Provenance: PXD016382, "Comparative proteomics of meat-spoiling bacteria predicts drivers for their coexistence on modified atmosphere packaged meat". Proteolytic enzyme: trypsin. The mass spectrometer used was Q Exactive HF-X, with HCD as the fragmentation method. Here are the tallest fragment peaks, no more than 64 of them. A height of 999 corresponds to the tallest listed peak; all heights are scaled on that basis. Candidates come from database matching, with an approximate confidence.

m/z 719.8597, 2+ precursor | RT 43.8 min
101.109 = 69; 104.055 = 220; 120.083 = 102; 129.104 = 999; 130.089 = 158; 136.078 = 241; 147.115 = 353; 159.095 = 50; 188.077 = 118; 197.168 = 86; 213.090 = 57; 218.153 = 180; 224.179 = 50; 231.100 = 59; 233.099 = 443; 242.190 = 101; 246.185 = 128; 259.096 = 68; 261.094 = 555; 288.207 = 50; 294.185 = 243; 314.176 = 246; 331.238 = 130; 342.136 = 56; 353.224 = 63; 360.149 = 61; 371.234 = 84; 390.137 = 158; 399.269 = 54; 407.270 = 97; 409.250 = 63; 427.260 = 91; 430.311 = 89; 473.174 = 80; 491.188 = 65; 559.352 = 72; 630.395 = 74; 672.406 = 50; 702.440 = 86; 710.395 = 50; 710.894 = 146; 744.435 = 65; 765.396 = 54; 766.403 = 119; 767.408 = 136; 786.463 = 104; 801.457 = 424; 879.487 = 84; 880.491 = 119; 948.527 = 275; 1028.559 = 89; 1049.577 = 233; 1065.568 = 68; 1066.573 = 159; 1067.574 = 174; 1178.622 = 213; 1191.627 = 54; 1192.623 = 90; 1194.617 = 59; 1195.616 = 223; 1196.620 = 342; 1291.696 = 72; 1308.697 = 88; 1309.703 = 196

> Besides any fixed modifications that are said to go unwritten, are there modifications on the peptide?
No, there is none to report.

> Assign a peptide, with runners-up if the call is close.
MEETFGNAEVIAK, 0.99

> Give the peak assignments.
ion	m/z
imm(K)	101.109
imm(M)	104.055
imm(F)	120.083
y1-H2O	129.104
y1-NH3	130.089
y1	147.115
y2	218.153
a2	233.099
b2	261.094
y3	331.238
b3	390.137
y4	430.311
b4-H2O	473.174
b4	491.188
y5	559.352
y6	630.395
y7	744.435
y8	801.457
y9	948.527
y10	1049.577
y11	1178.622